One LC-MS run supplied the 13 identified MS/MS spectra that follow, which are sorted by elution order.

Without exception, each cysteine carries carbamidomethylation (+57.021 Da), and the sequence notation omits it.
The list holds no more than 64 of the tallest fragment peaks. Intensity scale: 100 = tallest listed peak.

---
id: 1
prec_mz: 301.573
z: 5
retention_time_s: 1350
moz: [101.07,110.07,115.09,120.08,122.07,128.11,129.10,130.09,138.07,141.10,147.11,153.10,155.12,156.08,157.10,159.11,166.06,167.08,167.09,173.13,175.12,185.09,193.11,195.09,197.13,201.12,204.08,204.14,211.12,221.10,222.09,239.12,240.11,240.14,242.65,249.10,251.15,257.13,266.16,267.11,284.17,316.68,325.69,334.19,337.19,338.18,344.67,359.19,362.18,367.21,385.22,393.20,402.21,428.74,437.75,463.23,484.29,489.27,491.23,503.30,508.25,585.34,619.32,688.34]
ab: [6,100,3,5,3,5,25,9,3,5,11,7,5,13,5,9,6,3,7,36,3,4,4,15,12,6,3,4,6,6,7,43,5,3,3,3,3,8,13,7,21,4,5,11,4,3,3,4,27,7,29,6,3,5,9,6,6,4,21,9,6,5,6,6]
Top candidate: QLHEKPSVTVTHK (0.99)
From protein: homoisocitrate dehydrogenase (LYS12, Q5A9D9) | Protein positions: 199-211
Explained peaks:
147.11 → y1 +K
284.17 → y2 +H
385.22 → y3 +T
484.29 → y4 +V
242.65 → y4++
585.34 → y5 +T
508.25 → b4
367.21 → b6++ +KP
129.10 → y1-H2O
130.09 → y1-NH3
266.16 → y2-H2O
362.18 → b3-NH3
491.23 → b4-NH3
619.32 → b5-NH3
402.21 → b7-NH3++
101.07 → a1
157.10 → int. PS-CO
167.08 → int. PS-H2O
173.13 → int. VT-CO
185.09 → int. PS
201.12 → int. VT
211.12 → int. TH-CO
221.10 → int. TH-H2O
239.12 → int. TH
249.10 → int. HE-H2O
251.15 → int. LH
267.11 → int. HE
338.18 → int. VTH
110.07 → Imm-H

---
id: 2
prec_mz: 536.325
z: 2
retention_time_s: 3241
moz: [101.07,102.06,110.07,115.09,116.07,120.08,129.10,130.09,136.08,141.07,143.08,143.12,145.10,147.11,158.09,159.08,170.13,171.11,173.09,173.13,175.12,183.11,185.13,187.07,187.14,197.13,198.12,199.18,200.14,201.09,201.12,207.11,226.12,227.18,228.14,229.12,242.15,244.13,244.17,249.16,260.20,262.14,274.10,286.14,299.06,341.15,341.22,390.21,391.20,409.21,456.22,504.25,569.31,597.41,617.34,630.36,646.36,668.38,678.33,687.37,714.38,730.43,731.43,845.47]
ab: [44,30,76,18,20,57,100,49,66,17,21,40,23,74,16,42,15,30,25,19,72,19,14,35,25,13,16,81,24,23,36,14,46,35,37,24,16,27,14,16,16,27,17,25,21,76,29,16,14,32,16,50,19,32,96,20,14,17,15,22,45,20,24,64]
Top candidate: LLNIIKDDK (0.90)
From protein: Mrs7p (MRS7, A0A1D8PCG9) | Protein positions: 308-316
Explained peaks:
147.11 → y1 +K
262.14 → y2 +D
731.43 → y6
845.47 → y7 +N
227.18 → b2 +LL
341.22 → b3 +N
129.10 → y1-H2O
130.09 → y1-NH3
244.13 → y2-H2O
199.18 → a2

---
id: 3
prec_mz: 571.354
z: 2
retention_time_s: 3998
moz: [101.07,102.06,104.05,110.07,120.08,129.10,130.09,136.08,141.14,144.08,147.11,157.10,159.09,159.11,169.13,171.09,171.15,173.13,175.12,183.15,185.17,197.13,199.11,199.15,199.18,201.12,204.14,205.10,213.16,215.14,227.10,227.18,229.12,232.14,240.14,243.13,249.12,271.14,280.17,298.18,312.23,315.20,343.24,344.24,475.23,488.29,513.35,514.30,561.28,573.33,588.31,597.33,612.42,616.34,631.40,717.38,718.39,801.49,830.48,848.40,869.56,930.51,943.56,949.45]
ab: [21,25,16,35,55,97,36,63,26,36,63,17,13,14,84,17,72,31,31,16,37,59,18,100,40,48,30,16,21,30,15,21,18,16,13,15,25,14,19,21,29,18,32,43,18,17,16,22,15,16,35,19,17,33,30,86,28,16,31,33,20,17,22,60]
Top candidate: VVIITGAGGGLGK (0.99)
From protein: Peroxisomal hydratase-dehydrogenase-epimerase (FOX2, A0A1D8PJ13) | Protein positions: 10-22
Explained peaks:
147.11 → y1 +K
204.14 → y2 +G
488.29 → y6
280.17 → y7++ +A
616.34 → y8 +G
830.48 → y10 +IT
943.56 → y11 +I
199.15 → b2 +VV
312.23 → b3 +I
129.10 → y1-H2O
130.09 → y1-NH3
171.15 → a2

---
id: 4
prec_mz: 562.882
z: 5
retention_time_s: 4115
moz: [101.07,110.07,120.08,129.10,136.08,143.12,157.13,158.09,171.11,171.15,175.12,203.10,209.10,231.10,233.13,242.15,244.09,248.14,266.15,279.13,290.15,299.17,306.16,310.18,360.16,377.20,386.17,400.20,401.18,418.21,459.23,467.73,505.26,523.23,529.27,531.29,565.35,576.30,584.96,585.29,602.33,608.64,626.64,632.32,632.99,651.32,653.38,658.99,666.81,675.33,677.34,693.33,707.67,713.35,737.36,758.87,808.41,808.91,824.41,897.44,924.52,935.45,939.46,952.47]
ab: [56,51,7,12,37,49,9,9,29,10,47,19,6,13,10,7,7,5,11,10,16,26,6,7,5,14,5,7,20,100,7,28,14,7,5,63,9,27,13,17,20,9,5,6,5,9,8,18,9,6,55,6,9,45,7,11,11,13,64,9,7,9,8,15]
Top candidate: YPNQQEHLAHNIAVHAAGADAAIQDR (0.99)
From protein: Peroxisomal catalase (CAT1, O13289) | Protein positions: 433-458
Explained peaks:
175.12 → y1 +R
290.15 → y2 +D
418.21 → y3 +Q
531.29 → y4 +I
266.15 → y4++
602.33 → y5 +A
666.81 → b11++
758.87 → b13++ +IA
808.41 → b14++ +V
584.96 → b15+++ +H
608.64 → b16+++ +A
632.32 → b17+++ +A
651.32 → b18+++ +G
713.35 → b20+++ +AD
158.09 → y1-NH3
400.20 → y3-H2O
401.18 → y3-NH3
939.46 → b17-NH3++
233.13 → a2
209.10 → int. AH
242.15 → int. IQ
244.09 → int. QD
386.17 → int. QQE
523.23 → int. QQEH
101.07 → Imm-Q
110.07 → Imm-H
136.08 → Imm-Y
585.29 → b15+++ iso1
808.91 → b14++ iso1
Likely co-fragmented peptide: GLQFTAQAMR, 2+, precursor 561.79. Ions: b2 171.11, b3 299.17, y2 306.16, y3 377.20, y4 505.26, y5 576.30, y6 677.34, y7 824.41, y8 952.47

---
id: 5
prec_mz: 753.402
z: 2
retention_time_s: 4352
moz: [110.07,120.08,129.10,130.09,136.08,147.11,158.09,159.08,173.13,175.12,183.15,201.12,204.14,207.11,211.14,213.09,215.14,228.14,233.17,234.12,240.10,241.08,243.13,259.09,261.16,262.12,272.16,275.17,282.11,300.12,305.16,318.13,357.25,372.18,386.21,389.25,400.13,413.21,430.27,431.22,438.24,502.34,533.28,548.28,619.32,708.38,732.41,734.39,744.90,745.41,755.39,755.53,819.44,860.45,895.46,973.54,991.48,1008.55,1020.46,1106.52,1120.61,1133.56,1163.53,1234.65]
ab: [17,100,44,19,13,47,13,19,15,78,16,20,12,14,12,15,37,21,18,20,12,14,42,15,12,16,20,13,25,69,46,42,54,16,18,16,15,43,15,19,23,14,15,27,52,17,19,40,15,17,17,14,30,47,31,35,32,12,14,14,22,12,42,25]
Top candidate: TGINFINEDLNKK (0.99)
From protein: Uncharacterized protein (CAALFM_CR06930WA, A0A1D8PTB7) | Protein positions: 235-247
Explained peaks:
147.11 → y1 +K
389.25 → y3 +NK
502.34 → y4 +L
860.45 → y7 +NED
973.54 → y8 +I
1120.61 → y9 +F
1234.65 → y10 +N
159.08 → b2 +TG
272.16 → b3 +I
386.21 → b4 +N
533.28 → b5 +F
129.10 → y1-H2O
130.09 → y1-NH3
120.08 → Imm-F

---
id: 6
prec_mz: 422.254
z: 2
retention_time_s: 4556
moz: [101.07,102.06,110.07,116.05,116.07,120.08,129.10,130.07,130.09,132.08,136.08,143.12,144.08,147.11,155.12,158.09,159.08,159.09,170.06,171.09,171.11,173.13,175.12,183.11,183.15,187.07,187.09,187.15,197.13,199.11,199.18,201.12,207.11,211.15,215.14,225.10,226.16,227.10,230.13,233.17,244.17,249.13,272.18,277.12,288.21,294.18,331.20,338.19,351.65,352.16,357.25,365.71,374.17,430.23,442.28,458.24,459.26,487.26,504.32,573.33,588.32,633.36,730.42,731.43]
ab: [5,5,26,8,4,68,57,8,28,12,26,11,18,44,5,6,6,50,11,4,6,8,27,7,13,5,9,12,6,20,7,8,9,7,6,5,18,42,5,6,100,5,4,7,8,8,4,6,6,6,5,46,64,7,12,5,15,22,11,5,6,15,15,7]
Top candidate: LPEFIPK (0.99)
From protein: DUF4112 domain-containing protein (CAALFM_C103150CA, A0A1D8PCZ2) | Protein positions: 52-58
Explained peaks:
147.11 → y1 +K
244.17 → y2 +P
357.25 → y3 +I
504.32 → y4 +F
633.36 → y5 +E
730.42 → y6 +P
365.71 → y6++
211.15 → b2 +LP
487.26 → b4 +EF
129.10 → y1-H2O
130.09 → y1-NH3
226.16 → y2-H2O
183.15 → a2
459.26 → a4
374.17 → int. PEF
102.06 → Imm-E
120.08 → Imm-F

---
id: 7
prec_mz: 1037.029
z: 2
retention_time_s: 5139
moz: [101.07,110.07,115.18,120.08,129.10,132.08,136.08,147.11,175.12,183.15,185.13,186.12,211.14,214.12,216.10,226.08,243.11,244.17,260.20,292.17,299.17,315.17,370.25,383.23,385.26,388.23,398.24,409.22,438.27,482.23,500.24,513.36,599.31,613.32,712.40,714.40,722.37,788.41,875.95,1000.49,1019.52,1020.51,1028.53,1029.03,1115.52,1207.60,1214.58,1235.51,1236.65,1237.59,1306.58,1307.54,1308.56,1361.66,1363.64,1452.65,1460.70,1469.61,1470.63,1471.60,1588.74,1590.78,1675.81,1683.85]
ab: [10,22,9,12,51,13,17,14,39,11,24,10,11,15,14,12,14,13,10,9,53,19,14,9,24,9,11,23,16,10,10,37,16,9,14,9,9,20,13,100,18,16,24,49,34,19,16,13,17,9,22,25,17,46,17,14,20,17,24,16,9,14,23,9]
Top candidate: IANVSQVFVDPDCDKPIR (0.99)
From protein: Very long-chain fatty acid transport protein (FAT1, Q59NN4) | Protein positions: 169-186
Explained peaks:
175.12 → y1 +R
385.26 → y3 +PI
513.36 → y4 +K
788.41 → y6 +CD
1000.49 → y8 +PD
1115.52 → y9 +D
1214.58 → y10 +V
1361.66 → y11 +F
1460.70 → y12 +V
1675.81 → y14 +SQ
185.13 → b2 +IA
299.17 → b3 +N
398.24 → b4 +V
613.32 → b6 +SQ
712.40 → b7 +V
370.25 → a4
1028.53 → parent-NH3++
183.15 → int. PI-CO
186.12 → int. NV-CO
211.14 → int. PI
214.12 → int. NV
216.10 → int. SQ
315.17 → int. VSQ
101.07 → Imm-Q
120.08 → Imm-F
1029.03 → parent-NH3++ iso1

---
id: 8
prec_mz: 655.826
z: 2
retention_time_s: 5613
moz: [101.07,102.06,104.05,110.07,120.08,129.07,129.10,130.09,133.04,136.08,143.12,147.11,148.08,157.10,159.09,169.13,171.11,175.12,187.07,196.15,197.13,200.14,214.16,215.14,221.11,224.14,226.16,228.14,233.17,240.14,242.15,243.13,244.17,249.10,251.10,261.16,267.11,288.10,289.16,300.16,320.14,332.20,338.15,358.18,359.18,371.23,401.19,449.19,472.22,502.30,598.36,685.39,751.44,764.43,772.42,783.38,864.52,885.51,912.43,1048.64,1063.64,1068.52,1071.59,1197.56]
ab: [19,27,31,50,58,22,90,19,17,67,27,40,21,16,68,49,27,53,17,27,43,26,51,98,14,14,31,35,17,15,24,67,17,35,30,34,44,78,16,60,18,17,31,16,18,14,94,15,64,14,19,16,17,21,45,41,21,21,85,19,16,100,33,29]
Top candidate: IEGVEEANFFR (0.99)
From protein: Nascent polypeptide-associated complex subunit beta (EGD1, Q59TU0) | Protein positions: 51-61
Explained peaks:
175.12 → y1 +R
783.38 → y6
912.43 → y7 +E
1068.52 → y9 +GV
1197.56 → y10 +E
243.13 → b2 +IE
300.16 → b3 +G
215.14 → a2
102.06 → Imm-E
120.08 → Imm-F

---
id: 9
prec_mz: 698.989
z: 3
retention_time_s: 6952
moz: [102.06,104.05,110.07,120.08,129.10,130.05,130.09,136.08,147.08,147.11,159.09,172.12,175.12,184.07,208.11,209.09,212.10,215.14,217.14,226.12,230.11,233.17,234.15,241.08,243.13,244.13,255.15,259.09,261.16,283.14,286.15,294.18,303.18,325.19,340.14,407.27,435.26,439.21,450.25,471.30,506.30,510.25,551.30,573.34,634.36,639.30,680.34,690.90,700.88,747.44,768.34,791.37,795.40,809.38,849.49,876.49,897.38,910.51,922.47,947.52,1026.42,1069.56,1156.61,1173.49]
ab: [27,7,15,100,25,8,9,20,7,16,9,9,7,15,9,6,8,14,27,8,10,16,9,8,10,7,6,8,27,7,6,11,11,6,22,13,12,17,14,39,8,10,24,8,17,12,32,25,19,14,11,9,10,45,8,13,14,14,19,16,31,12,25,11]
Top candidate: AMHVAEEEEFLEETFRQ (0.99)
From protein: 2-oxoglutarate dehydrogenase, mitochondrial (KGD1, A0A1D8PJ26) | Protein positions: 980-996
Explained peaks:
147.08 → y1 +Q
303.18 → y2 +R
450.25 → y3 +F
551.30 → y4 +T
680.34 → y5 +E
809.38 → y6 +E
922.47 → y7 +L
340.14 → b3 +AMH
439.21 → b4 +V
510.25 → b5 +A
639.30 → b6 +E
768.34 → b7 +E
897.38 → b8 +E
1026.42 → b9 +E
1173.49 → b10 +F
130.05 → y1-NH3
286.15 → y2-NH3
791.37 → y6-H2O
215.14 → int. LE-CO
241.08 → int. EE-H2O
243.13 → int. LE
259.09 → int. EE
102.06 → Imm-E
104.05 → Imm-M
110.07 → Imm-H
120.08 → Imm-F
Likely co-fragmented peptide: QPLLAEIYPLNK, 2+, precursor 699.91. Ions: y1 147.11, b2 226.12, y2 261.16, y4 471.30, y5 634.36, y6 747.44, y7 876.49, y8 947.52

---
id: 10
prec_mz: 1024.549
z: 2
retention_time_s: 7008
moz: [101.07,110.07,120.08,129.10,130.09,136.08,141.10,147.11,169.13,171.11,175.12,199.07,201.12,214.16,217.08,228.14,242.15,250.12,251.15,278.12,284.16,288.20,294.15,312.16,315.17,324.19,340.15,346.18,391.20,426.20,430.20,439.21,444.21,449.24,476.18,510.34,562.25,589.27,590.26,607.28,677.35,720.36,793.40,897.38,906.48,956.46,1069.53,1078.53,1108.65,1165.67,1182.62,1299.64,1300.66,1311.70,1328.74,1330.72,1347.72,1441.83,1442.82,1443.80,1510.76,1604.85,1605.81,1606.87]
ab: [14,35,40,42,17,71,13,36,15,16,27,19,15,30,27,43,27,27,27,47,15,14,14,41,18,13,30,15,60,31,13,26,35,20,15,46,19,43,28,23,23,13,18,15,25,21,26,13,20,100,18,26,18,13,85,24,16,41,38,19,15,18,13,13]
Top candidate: ESINYLYGGSLNNIHLLK (0.90)
From protein: ER membrane protein complex subunit 1 (CAALFM_C501410CA, A0A1D8PN56) | Protein positions: 29-46
Explained peaks:
147.11 → y1 +K
510.34 → y4 +HLL
1108.65 → y10
1165.67 → y11 +G
1328.74 → y12 +Y
1441.83 → y13 +L
217.08 → b2 +ES
444.21 → b4 +IN
607.28 → b5 +Y
720.36 → b6 +L
129.10 → y1-H2O
130.09 → y1-NH3
1311.70 → y12-NH3
199.07 → b2-H2O
312.16 → b3-H2O
426.20 → b4-H2O
589.27 → b5-H2O
590.26 → b5-NH3
201.12 → int. SI
228.14 → int. IN
250.12 → int. NY-CO
251.15 → int. IH
278.12 → int. NY
315.17 → int. SIN
391.20 → int. INY
110.07 → Imm-H
136.08 → Imm-Y

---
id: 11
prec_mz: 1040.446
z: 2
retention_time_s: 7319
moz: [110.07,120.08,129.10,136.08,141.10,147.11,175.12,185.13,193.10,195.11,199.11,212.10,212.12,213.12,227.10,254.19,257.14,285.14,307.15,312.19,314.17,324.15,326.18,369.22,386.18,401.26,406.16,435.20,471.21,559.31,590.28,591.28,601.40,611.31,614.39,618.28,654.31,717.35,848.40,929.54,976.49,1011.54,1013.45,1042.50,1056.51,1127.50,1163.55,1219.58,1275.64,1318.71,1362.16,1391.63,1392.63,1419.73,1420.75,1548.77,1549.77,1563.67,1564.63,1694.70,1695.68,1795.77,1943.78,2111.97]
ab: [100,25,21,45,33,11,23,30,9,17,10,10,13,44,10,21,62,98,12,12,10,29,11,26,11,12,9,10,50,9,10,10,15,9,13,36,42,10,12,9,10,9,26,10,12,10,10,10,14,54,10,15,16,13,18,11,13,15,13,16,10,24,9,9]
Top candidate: HFTMGDTYNPFDFSMNR (0.99)
From protein: Small ribosomal subunit protein bS18m (CAALFM_C104370CA, Q59KY7) | Protein positions: 96-112
Explained peaks:
175.12 → y1 +R
654.31 → y5
1013.45 → y8 +PFD
1127.50 → y9 +N
1563.67 → y13
1694.70 → y14 +M
1795.77 → y15 +T
285.14 → b2 +HF
386.18 → b3 +T
257.14 → a2
110.07 → Imm-H
120.08 → Imm-F
136.08 → Imm-Y

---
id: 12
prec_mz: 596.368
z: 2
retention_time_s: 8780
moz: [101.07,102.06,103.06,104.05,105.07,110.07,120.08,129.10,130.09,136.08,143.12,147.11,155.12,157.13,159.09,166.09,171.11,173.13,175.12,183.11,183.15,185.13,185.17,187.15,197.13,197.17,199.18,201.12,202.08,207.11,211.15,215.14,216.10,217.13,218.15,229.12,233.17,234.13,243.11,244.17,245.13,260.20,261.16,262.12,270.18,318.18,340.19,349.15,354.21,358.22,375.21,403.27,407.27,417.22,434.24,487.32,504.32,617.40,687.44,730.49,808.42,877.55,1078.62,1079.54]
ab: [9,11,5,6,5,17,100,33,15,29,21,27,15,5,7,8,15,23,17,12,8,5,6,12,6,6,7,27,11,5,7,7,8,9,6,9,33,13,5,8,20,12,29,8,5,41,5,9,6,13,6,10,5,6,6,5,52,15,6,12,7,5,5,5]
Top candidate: LSNFILPFIK (0.90)
From protein: Late endosome and vacuole interface protein 10 (CAALFM_C101950CA, Q59TA3) | Protein positions: 129-138
Explained peaks:
147.11 → y1 +K
260.20 → y2 +I
407.27 → y3 +F
504.32 → y4 +P
617.40 → y5 +L
730.49 → y6 +I
877.55 → y7 +F
201.12 → b2 +LS
129.10 → y1-H2O
130.09 → y1-NH3
183.11 → b2-H2O
173.13 → a2
349.15 → int. SNF
358.22 → int. LPF
375.21 → int. NFI
120.08 → Imm-F

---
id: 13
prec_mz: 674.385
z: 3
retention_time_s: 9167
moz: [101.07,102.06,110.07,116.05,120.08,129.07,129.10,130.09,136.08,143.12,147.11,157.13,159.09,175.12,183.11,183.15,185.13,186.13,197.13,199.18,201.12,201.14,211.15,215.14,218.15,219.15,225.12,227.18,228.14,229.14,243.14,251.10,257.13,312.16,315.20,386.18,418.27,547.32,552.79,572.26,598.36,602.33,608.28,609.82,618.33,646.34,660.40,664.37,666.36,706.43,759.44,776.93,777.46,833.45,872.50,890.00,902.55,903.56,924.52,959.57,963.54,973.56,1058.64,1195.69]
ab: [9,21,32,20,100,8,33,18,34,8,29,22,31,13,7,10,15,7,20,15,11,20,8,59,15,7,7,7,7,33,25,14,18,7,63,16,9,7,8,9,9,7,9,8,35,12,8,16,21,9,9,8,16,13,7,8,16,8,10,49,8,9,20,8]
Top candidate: ELLNGDLAHVGPVFALLSR (0.90)
From protein: Gcn1p (GCN1, A0A1D8PIR2) | Protein positions: 518-536
Explained peaks:
175.12 → y1 +R
706.43 → y6
902.55 → y8 +PV
959.57 → y9 +G
1058.64 → y10 +V
1195.69 → y11 +H
598.36 → y11++
833.45 → y16++
890.00 → y17++ +L
243.14 → b2 +EL
225.12 → b2-H2O
102.06 → a1
215.14 → a2
110.07 → Imm-H
120.08 → Imm-F
Likely co-fragmented peptide: KPIHAEPPSFVEQSTAAEILETGIK, 4+, precursor 673.86. Ions: y1 147.11, y4 418.27, y5 547.32, y6 660.40, y9 973.56

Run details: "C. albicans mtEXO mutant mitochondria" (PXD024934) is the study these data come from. The sample was sourced from Candida albicans. Conditions of this sample: material: isolated mitochondria; extract: FASP trypsin digest. The protease here was trypsin. Acquisition details: instrument LTQ Orbitrap Elite, fragmentation HCD.